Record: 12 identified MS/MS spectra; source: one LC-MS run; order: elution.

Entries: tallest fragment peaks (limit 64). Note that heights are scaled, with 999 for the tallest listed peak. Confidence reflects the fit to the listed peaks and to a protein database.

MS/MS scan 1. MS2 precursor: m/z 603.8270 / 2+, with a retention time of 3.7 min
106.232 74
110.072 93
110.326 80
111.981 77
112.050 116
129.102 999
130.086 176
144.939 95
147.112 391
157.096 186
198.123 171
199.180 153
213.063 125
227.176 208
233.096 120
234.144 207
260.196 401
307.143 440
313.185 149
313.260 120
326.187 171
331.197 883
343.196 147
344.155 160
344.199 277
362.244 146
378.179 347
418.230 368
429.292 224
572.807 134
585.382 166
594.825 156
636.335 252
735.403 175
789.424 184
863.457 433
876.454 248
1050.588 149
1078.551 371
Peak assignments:
y1-H2O	129.102
y3	331.197
y8	863.457
y1	147.112
y10	1078.551
y4	418.230
y6	636.335
b8	876.454
y2	234.144
b7	789.424
y1-NH3	130.086
y7	735.403
b2-H2O	198.123
internal SQQ	344.155
p-H2O²⁺	594.825
y3-H2O	313.185
Best hit: KSQQVFASPSK (99%)

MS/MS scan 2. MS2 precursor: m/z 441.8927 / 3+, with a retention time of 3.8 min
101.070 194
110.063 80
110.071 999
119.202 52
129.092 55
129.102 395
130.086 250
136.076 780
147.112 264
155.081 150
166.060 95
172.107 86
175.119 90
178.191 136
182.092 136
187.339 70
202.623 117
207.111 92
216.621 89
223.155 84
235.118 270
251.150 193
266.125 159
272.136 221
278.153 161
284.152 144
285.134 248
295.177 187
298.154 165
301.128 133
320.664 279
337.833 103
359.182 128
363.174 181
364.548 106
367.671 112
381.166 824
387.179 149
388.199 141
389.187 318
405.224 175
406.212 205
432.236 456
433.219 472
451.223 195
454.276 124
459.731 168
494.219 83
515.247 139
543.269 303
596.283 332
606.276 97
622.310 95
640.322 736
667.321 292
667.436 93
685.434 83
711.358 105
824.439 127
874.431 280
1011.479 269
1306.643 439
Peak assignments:
imm(H)	110.071
imm(Y)	136.076
y5	640.322
b4-NH3	433.219
b4-H2O	432.236
y1-H2O	129.102
b5-NH3	596.283
y3-NH3	389.187
y4	543.269
b6-NH3	667.321
y5²⁺	320.664
internal PH	235.118
y8	1011.479
y1	147.112
y1-NH3	130.086
y4²⁺	272.136
y3	406.212
a1	101.070
internal LH	251.150
b3-H2O	295.177
internal PHQ	363.174
b8²⁺	459.731
b5-H2O²⁺	298.154
y2	278.153
internal HQ	266.125
y3-H2O	388.199
b9-NH3²⁺	515.247
b2-H2O	182.092
internal HY	301.128
y6	711.358
y8³⁺	337.833
b4-H2O²⁺	216.621
a2	172.107
internal LH-CO	223.155
internal PHQM	494.219
Best hit: QALHYAPHQMK (99%)

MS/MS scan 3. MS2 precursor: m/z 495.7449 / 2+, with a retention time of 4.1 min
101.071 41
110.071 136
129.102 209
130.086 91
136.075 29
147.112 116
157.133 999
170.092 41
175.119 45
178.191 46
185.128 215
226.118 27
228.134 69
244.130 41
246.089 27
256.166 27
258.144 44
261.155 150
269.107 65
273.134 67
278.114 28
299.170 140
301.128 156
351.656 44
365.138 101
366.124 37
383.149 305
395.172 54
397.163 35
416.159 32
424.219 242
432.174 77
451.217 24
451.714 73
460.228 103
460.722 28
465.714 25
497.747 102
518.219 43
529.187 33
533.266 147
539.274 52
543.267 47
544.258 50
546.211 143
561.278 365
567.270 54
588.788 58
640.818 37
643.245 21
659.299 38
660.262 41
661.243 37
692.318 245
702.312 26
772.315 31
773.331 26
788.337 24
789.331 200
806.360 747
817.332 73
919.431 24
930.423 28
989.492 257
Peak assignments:
a2	157.133
y6	806.360
y4	561.278
internal NMH	383.149
y5	692.318
y3	424.219
b2	185.128
y1-H2O	129.102
y6-NH3	789.331
internal HY	301.128
y2	261.155
internal NMHY	546.211
b3	299.170
imm(H)	110.071
y1	147.112
y7²⁺	460.228
y1-NH3	130.086
y7-NH3²⁺	451.714
internal LN	228.134
internal HY-CO	273.134
internal MH	269.107
y6-NH3²⁺	395.172
b5	567.270
a5	539.274
y4-H2O	543.267
y2-NH3	244.130
imm(Y)	136.075
internal YN	278.114
internal NM	246.089
Best hit: ALNMHYNK (99%)

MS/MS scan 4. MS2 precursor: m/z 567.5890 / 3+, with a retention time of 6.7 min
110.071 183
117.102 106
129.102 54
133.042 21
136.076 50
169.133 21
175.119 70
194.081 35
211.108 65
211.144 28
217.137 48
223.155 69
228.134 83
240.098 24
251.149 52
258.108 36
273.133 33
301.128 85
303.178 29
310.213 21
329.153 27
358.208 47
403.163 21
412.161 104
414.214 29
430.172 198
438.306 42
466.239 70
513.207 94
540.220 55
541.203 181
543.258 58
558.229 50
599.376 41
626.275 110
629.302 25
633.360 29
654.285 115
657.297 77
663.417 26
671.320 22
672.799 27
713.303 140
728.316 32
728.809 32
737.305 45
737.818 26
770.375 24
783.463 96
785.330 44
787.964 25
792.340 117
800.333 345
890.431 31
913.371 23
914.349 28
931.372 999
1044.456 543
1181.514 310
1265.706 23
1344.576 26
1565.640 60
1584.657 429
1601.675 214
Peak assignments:
y7	931.372
y8	1044.456
y12-NH3	1584.657
y6	800.333
y9	1181.514
y12	1601.675
internal EYH	430.172
imm(H)	110.071
y5	713.303
y12-H2O²⁺	792.340
y4	626.275
internal EYH-H2O	412.161
internal YH	301.128
b2	228.134
b5	657.297
y1	175.119
y3	466.239
internal HI-CO	223.155
b2-NH3	211.108
internal EYHI	543.258
internal HI	251.149
internal QEYH	558.229
imm(Y)	136.076
internal QE	258.108
internal YH-CO	273.133
internal YHI	414.214
y2	303.178
y7-NH3	914.349
b5²⁺	329.153
y10	1344.576
a5	629.302
internal QE-H2O	240.098
b6	770.375
imm(C(cam))	133.042
Best hit: VQEYHIMSSC[Carbamidomethyl]YQR (99%)

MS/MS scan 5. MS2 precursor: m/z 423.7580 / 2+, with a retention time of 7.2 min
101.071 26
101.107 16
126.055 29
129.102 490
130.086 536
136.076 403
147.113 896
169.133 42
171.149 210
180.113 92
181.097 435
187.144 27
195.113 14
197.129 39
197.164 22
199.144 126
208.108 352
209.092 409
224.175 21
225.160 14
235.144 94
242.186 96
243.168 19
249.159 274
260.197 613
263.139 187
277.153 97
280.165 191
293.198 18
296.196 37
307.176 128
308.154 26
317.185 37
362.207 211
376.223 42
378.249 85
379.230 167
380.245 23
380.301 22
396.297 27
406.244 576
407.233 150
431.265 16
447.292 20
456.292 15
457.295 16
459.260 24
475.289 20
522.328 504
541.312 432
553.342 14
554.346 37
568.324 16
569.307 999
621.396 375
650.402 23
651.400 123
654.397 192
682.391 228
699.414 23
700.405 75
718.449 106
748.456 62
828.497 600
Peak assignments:
b5-H2O	569.307
y1	147.113
y2	260.197
b4-H2O	406.244
y1-NH3	130.086
y4	522.328
y1-H2O	129.102
b2-NH3	209.092
imm(Y)	136.076
y5	621.396
b2-H2O	208.108
internal YL-CO	249.159
b6-H2O	682.391
internal VVY	362.207
internal VV-CO	171.149
internal VY	263.139
b4-NH3	407.233
b3-H2O	307.176
internal VV	199.144
y6	718.449
internal YL	277.153
y2-H2O	242.186
internal VY-CO	235.144
b6	700.405
internal PV-CO	169.133
internal VYL	376.223
internal PV	197.129
internal PVV	296.196
a1	101.071
internal PVVY	459.260
internal VVYL	475.289
y2-NH3	243.168
imm(K)	101.107
Best hit: QPVVYLK (95%)

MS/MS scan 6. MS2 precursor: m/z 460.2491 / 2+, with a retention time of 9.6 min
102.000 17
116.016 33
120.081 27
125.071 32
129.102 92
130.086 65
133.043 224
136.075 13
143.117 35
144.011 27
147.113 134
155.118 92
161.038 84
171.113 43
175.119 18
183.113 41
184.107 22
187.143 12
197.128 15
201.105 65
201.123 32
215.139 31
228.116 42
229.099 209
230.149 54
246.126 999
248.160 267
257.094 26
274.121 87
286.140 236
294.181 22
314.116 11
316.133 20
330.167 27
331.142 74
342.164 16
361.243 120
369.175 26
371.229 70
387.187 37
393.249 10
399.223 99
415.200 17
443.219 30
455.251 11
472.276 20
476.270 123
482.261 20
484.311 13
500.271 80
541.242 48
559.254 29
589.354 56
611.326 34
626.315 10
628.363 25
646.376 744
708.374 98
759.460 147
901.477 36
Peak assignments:
a2	246.126
y6	646.376
y2	248.160
internal GLD	286.140
a1	133.043
y7	759.460
y1	147.113
y4	476.270
y3	361.243
internal LGLD	399.223
y1-H2O	129.102
b2	274.121
b3	331.142
y7-H2O²⁺	371.229
y1-NH3	130.086
y5	589.354
y2-H2O	230.149
b5-H2O	541.242
internal LG	171.113
internal LG-CO	143.117
internal IT	215.139
b5	559.254
internal DIT	330.167
y6-H2O	628.363
internal IT-H2O	197.128
internal IT-CO	187.143
Best hit: C[Carbamidomethyl]LGLDITK (99%)

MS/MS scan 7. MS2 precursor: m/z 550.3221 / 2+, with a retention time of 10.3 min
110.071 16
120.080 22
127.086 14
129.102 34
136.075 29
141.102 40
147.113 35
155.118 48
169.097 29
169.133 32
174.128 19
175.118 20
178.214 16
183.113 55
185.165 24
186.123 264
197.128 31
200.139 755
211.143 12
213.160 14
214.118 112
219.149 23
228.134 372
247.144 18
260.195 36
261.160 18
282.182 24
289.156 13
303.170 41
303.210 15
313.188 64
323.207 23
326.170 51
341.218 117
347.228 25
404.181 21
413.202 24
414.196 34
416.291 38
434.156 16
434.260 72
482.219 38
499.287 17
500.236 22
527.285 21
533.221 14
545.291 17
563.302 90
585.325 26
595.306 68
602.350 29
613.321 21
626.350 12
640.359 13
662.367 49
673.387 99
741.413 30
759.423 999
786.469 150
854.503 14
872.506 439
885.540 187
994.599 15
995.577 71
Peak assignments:
y7	759.423
a2	200.139
y8	872.506
b2	228.134
b3	341.218
y5	563.302
y4	434.260
internal PVE	326.170
y6	662.367
y2	260.195
y1	147.113
y1-H2O	129.102
internal PV-CO	169.133
internal PV	197.128
y7-H2O	741.413
y3	347.228
internal PVES	413.202
b3-H2O	323.207
internal PVESS	500.236
internal PVESSL	613.321
y5-H2O	545.291
y8-H2O	854.503
internal LP	211.143
Best hit: NILPVESSLK (99%)

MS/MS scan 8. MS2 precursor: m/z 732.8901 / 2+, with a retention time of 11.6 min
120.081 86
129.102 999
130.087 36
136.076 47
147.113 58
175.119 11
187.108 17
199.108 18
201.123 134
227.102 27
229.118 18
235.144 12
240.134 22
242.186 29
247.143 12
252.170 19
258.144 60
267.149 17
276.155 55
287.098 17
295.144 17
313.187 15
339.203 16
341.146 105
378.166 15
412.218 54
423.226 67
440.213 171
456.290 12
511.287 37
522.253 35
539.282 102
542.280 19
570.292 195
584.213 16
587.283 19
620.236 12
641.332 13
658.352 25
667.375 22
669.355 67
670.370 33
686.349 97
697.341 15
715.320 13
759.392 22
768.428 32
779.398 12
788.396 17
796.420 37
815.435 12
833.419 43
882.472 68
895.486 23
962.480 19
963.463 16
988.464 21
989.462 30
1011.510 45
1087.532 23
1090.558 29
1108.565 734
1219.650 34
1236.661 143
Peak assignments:
y1-H2O	129.102
y9	1108.565
y4	570.292
internal PENV	440.213
y10	1236.661
a2	201.123
internal PEN	341.146
internal PENVV	539.282
internal PENVVF	686.349
imm(F)	120.081
y7	882.472
y3	423.226
y5	669.355
y2-H2O	258.144
y1	147.113
y2	276.155
y8	1011.510
b7	796.420
y1-NH3	130.087
y6	768.428
y9-H2O	1090.558
internal LK	242.186
internal PE	227.102
b8	895.486
internal PE-CO	199.108
b2	229.118
internal FF	295.144
internal FF-CO	267.149
b3-H2O	339.203
internal NVV	313.187
b7-NH3	779.398
internal VF	247.143
Best hit: DLKPENVVFFEK (99%)

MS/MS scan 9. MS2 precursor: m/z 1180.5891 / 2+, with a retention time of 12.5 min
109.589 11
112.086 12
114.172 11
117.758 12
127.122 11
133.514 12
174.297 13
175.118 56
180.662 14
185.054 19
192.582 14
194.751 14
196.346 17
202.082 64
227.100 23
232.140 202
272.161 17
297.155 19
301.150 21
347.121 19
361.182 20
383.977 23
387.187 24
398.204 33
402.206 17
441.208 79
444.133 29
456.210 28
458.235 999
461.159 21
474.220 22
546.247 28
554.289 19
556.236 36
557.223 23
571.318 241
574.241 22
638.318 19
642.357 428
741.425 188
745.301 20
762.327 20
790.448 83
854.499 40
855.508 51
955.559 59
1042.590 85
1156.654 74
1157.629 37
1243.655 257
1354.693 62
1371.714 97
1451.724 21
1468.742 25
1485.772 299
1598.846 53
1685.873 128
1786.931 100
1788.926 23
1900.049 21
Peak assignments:
y4	458.235
y6	642.357
y14	1485.772
y12	1243.655
y5	571.318
y2	232.140
y7	741.425
y16	1685.873
y17	1786.931
y13	1371.714
y10	1042.590
y4-NH3	441.208
b2	202.082
y13-NH3	1354.693
y9	955.559
y1	175.118
y15	1598.846
y8	854.499
b6-H2O	556.236
b5-NH3	444.133
a6	546.247
y14-NH3	1468.742
internal DGLT	387.187
b6-NH3	557.223
internal PE	227.100
b6	574.241
b5	461.159
b8-NH3	745.301
b8	762.327
y3	361.182
y5-NH3	554.289
b2-NH3	185.054
internal SSDG	347.121
internal GLT	272.161
imm(R-NH3)	112.086
Best hit: NSSDGLTSLNQSNSTLVALPEGR (99%)

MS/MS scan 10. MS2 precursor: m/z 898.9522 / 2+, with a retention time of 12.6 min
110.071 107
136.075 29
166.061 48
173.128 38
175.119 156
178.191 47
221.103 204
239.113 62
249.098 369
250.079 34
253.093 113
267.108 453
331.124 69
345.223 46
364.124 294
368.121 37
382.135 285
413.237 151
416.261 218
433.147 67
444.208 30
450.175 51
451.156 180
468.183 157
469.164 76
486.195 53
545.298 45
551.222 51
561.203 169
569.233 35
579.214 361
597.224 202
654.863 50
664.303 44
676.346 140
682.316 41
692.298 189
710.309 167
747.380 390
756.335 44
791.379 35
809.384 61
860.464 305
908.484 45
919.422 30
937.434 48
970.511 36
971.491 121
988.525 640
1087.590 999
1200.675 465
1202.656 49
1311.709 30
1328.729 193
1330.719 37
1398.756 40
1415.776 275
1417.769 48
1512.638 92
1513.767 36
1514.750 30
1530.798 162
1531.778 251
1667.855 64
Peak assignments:
y10	1087.590
y9	988.525
y11	1200.675
b2	267.108
y7	747.380
b2-H2O	249.098
b5-H2O	579.214
y8	860.464
b3-H2O	364.124
b3	382.135
y13	1415.776
y4	416.261
b5	597.224
y12	1328.729
b6-H2O	692.298
b4-H2O	451.156
b6	710.309
y14	1530.798
internal HDSQ	468.183
y1	175.119
y6	676.346
y9-NH3	971.491
internal HD	253.093
imm(H)	110.071
b4	469.164
internal DSQ	331.124
y15	1667.855
a2	239.113
b7	809.384
b8	937.434
y3	345.223
y5	545.298
b12-H2O²⁺	682.316
y13-NH3	1398.756
y9-H2O	970.511
y14-NH3	1513.767
b7-H2O	791.379
a5	569.233
internal DSQI	444.208
y12-NH3	1311.709
b8-H2O	919.422
Best hit: EHDSQIVQIAMEAGLR (99%)

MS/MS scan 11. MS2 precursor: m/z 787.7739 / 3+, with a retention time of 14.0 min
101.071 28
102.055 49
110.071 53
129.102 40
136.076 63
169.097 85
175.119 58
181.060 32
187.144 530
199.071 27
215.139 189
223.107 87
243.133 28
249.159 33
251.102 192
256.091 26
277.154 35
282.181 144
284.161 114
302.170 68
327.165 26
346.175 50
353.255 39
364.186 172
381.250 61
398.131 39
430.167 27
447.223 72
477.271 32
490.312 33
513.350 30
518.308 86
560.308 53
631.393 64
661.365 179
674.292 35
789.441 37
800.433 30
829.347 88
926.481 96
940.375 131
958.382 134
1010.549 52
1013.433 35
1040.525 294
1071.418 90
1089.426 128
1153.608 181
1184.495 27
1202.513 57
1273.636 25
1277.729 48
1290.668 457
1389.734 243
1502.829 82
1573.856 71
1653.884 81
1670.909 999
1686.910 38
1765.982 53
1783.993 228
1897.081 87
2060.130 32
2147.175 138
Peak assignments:
y14	1670.909
a2	187.144
y10	1290.668
y8	1040.525
y11	1389.734
y15	1783.993
internal SY	251.102
b2	215.139
y9	1153.608
y5	661.365
internal LSY	364.186
internal LPA	282.181
y18	2147.175
b3-H2O	284.161
y7	926.481
internal SY-CO	223.107
y16	1897.081
internal PAIVH	518.308
internal PA	169.097
y12	1502.829
y14-NH3	1653.884
b4-H2O	447.223
y13	1573.856
b3	302.170
internal PAIVHI	631.393
imm(Y)	136.076
internal PAIV	381.250
y1	175.119
imm(H)	110.071
y15-H2O	1765.982
b5-H2O	560.308
internal LSY-H2O	346.175
imm(E)	102.055
internal YL	277.154
internal YL-CO	249.159
internal LSYL	477.271
y17	2060.130
imm(Q)	101.071
internal LE	243.133
y10-NH3	1273.636
Best hit: TLSYLLPAIVHINHQPFLER (99%)

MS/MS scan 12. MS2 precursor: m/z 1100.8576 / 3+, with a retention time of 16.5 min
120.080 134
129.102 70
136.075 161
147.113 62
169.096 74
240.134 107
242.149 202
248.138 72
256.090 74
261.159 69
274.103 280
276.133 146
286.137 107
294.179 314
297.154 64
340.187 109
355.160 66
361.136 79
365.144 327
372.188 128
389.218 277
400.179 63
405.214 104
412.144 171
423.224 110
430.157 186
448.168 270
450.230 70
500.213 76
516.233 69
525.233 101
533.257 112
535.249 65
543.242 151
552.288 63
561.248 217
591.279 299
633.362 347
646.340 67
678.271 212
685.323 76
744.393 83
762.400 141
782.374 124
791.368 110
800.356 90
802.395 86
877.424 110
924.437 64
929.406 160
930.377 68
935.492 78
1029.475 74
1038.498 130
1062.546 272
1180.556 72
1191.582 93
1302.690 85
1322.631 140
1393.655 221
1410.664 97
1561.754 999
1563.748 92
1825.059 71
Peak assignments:
y14	1561.754
y5	633.362
y2	294.179
internal TGD	274.103
internal IQF	389.218
b10	1062.546
b5	448.168
y12	1393.655
b6	561.248
internal IQ	242.149
b5-H2O	430.157
imm(Y)	136.075
b6-H2O	543.242
internal QF	276.133
y6	762.400
y11	1322.631
imm(F)	120.080
y20²⁺	1038.498
a6	533.257
y3	423.224
y7	877.424
internal EPL	340.187
internal GDI	286.137
internal PAA	240.134
y3-H2O	405.214
y10	1191.582
y29²⁺	1563.748
b8	802.395
y6-H2O	744.393
internal STGD	361.136
internal PAAME	500.213
internal PA	169.096
y20-H2O²⁺	1029.475
internal QF-CO	248.138
y1-H2O	129.102
internal FI	261.159
internal DPAA	355.160
y1	147.113
Best hit: SSTGDIIQFIYGGDGLDPAAMEGKDEPLEFK (99%)

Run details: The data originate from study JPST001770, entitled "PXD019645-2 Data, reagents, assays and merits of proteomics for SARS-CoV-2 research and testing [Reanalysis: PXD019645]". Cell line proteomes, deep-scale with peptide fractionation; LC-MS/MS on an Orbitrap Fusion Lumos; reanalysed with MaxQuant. Digestion protease: trypsin. The instrument used was Orbitrap Fusion Lumos.